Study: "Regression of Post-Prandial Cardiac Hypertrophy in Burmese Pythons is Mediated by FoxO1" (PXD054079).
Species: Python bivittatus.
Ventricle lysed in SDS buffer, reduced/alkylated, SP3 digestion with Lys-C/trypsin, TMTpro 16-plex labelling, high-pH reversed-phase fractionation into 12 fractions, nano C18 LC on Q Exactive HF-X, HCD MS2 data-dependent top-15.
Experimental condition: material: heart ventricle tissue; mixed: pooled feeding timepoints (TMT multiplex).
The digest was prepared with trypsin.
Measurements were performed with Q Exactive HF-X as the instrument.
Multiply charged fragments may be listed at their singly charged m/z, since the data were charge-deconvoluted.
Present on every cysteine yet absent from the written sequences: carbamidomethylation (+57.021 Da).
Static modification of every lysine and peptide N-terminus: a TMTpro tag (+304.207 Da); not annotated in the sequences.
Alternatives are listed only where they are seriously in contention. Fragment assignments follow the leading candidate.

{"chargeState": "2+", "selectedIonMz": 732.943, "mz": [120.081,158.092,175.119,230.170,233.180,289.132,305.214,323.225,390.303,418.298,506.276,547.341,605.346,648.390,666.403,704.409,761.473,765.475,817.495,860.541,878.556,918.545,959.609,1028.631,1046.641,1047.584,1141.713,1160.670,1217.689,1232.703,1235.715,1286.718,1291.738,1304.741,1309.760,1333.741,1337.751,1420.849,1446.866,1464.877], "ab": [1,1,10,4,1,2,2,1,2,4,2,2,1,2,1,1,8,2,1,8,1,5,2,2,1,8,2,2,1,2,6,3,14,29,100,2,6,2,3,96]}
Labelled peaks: 175.119: y1 +R, 506.276: y4 +SLM, 605.346: y5 +V, 704.409: y6 +V, 817.495: y7 +L, 918.545: y8 +T, 1047.584: y9 +E, 418.298: b1 +L, 547.341: b2 +E, 648.390: b3 +T, 761.473: b4 +L, 860.541: b5 +V, 959.609: b6 +V, 1046.641: b7 +S, 158.092: y1-17, 289.132: y2-17, 1028.631: b7-18, 1141.713: b8-18, 390.303: a1, 1464.877: prec, 305.214: tag ion
Candidate: LETLVVSLMR
Confidence: secure
Modified residues: only the fixed ones
Elemental formula: C59[13C]7H118N14[15N]2O18S
Theoretical neutral mass: 1463.8706 Da
Intensity explained: 48%
Bonds covered: 8 of 9
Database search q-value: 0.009
From protein: Annexin (ANXA5, A0A9F2WDH3)
Protein positions: 77-86
Order not fixed by the main ion series: L8-M9